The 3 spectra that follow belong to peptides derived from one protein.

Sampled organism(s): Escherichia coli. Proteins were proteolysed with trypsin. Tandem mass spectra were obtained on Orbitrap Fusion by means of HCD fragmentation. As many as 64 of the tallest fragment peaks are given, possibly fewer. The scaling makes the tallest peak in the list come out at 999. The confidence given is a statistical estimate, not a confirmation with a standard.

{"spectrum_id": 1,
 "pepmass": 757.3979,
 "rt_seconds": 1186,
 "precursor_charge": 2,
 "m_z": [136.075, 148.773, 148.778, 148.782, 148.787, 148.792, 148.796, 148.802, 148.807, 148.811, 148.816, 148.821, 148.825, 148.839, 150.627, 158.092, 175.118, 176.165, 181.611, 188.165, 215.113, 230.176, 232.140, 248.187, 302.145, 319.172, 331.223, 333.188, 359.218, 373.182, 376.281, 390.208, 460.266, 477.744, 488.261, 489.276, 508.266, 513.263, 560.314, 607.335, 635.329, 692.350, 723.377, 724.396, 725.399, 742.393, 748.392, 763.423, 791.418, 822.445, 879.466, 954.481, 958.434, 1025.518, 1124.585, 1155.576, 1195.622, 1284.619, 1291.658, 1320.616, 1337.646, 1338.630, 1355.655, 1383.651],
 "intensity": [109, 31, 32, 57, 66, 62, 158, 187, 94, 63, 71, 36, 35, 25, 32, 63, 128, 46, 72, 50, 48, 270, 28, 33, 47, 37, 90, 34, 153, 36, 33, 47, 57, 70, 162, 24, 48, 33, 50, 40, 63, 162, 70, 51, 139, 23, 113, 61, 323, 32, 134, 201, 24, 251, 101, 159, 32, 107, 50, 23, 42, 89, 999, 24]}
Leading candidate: (+229.16)-EEFGVYAVASGR
Estimated probability: 99%
Peak labels: y1 at 175.118 | y2 at 232.140 | y3 at 319.172 | y4 at 390.208 | y5 at 489.276 | y6 at 560.314 | y7 at 723.377 | y8 at 822.445 | y9 at 879.466 | y11 at 1155.576 | b3 at 635.329 | b4 at 692.350 | b5 at 791.418 | b6 at 954.481 | b7 at 1025.518 | b8 at 1124.585 | b9 at 1195.622 | y1-NH3 at 158.092 | y2-NH3 at 215.113 | y3-NH3 at 302.145 | y4-NH3 at 373.182 | a5 at 763.423 | precursor-H2O++ at 748.392 | Y immonium at 136.075

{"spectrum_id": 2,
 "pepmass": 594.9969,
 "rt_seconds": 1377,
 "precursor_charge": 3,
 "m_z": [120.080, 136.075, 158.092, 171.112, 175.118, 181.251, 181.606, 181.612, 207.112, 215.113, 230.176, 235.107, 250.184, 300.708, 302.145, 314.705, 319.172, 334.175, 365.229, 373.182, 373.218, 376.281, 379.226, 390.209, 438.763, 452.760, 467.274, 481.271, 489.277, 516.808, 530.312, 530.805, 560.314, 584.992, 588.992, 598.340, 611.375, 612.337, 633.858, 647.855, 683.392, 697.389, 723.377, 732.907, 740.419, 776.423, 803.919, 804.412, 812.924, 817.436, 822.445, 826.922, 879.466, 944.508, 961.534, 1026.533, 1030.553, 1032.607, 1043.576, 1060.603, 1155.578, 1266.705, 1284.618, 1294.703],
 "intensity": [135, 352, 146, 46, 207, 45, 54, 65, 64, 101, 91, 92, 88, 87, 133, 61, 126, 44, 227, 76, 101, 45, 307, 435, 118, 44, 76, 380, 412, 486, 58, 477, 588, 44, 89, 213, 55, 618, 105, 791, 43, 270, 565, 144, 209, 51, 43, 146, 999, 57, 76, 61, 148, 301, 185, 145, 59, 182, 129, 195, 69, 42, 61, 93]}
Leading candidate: (+229.16)-LREEFGVYAVASGR
Estimated probability: 99%
Peak labels: y1 at 175.118 | y3 at 319.172 | y4 at 390.209 | y5 at 489.277 | y6 at 560.314 | y7 at 723.377 | y8 at 822.445 | y9 at 879.466 | y10 at 1026.533 | y11 at 1155.578 | y12 at 1284.618 | b2++ at 250.184 | b3++ at 314.705 | b4++ at 379.226 | b5++ at 452.760 | b6 at 961.534 | b6++ at 481.271 | b7 at 1060.603 | b7++ at 530.805 | b8++ at 612.337 | b9 at 1294.703 | b9++ at 647.855 | b10++ at 697.389 | b11++ at 732.907 | b12++ at 776.423 | y1-NH3 at 158.092 | y2-NH3 at 215.113 | y3-NH3 at 302.145 | y4-NH3 at 373.182 | b3-NH3 at 611.375 | b4-NH3 at 740.419 | b6-NH3 at 944.508 | b7-NH3 at 1043.576 | a7 at 1032.607 | a9 at 1266.705 | precursor-H2O+++ at 588.992 | int. AV at 171.112 | int. YA-CO at 207.112 | int. YA at 235.107 | int. VYA at 334.175 | F immonium at 120.080 | Y immonium at 136.075

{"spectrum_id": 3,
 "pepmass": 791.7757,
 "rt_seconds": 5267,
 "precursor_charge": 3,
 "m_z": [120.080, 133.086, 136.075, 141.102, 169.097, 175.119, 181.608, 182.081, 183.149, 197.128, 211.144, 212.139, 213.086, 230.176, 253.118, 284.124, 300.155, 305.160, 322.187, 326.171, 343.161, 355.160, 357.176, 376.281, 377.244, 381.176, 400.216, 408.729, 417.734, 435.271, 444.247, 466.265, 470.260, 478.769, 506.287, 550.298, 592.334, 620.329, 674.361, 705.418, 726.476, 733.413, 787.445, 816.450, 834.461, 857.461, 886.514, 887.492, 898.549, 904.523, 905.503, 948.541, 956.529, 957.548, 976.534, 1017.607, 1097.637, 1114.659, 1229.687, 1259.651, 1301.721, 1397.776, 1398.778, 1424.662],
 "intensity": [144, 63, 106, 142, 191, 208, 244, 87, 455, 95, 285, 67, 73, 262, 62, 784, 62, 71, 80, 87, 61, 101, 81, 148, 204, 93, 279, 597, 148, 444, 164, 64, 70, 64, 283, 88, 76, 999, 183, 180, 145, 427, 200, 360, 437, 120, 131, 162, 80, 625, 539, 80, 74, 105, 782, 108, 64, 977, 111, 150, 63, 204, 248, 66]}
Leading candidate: (+229.16)-FENITAAPADPILGLADLFR
Estimated probability: 99%
Peak labels: y1 at 175.119 | y2 at 322.187 | y3 at 435.271 | y4 at 550.298 | y8 at 904.523 | y9 at 1017.607 | y10 at 1114.659 | y11 at 1229.687 | y13 at 1397.776 | b2 at 506.287 | b3 at 620.329 | b4 at 733.413 | b5 at 834.461 | b7 at 976.534 | b10 at 1259.651 | y2-NH3 at 305.160 | y8-H2O at 886.514 | y8-NH3++ at 444.247 | y10-NH3 at 1097.637 | b5-H2O at 816.450 | a3 at 592.334 | a7 at 948.541 | int. AP-CO at 141.102 | int. AP at 169.097 | int. PI-CO at 183.149 | int. PI at 211.144 | int. DP at 213.086 | int. PAD at 284.124 | int. LAD at 300.155 | int. DPI at 326.171 | int. APAD at 355.160 | int. ENI at 357.176 | int. PADP at 381.176 | int. NITA at 400.216 | F immonium at 120.080 | y13 iso1 at 1398.778

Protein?
Aspartate aminotransferase (aspC, P00509).

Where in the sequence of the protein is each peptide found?
FENITAAPADPILGLADLFR (2-21), LREEFGVYAVASGR (361-374), EEFGVYAVASGR (363-374).

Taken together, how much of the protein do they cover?
The sequence coverage is 34 of 396 residues, equal to 9%.